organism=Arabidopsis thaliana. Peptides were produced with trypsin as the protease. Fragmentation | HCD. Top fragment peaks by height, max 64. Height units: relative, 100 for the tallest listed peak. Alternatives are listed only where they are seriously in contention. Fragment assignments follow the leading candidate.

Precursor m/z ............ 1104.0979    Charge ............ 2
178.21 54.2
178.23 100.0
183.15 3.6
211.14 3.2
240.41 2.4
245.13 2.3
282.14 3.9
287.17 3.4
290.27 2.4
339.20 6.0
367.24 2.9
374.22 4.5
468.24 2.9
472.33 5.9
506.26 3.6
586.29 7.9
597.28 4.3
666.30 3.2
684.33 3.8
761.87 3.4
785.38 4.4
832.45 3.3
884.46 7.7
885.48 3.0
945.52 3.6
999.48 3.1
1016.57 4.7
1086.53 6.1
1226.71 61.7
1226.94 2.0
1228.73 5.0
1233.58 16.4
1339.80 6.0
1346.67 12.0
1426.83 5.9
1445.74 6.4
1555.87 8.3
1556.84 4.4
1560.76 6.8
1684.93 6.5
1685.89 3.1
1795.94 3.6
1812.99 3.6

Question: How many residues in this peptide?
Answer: A total of 21 residues.

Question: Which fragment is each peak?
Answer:
472.33,y4
832.45,y8
945.52,y9 +L
1016.57,y10 +A
1226.71,y12 +PI
1339.80,y13 +I
1426.83,y14 +S
1555.87,y15 +E
1684.93,y16 +E
1812.99,y17 +Q
282.14,b3 +PSP
1795.94,y17-17
506.26,b5-17
339.20,int. PIQ
468.24,int. PIQE
597.28,int. PIQEE

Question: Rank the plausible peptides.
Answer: PSPIQEESIPIALTGSDILAR
Reliability: high

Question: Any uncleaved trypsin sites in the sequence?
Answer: Missed sites: 0.

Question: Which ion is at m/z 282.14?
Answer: m/z 282.14: b3, the first 3 residues (PSP), charge 1+.

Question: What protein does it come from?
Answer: DEAD-box ATP-dependent RNA helicase 12 (RH12, Q9M2E0), residues 147 to 167 (not unique: other genes encoding it, 2).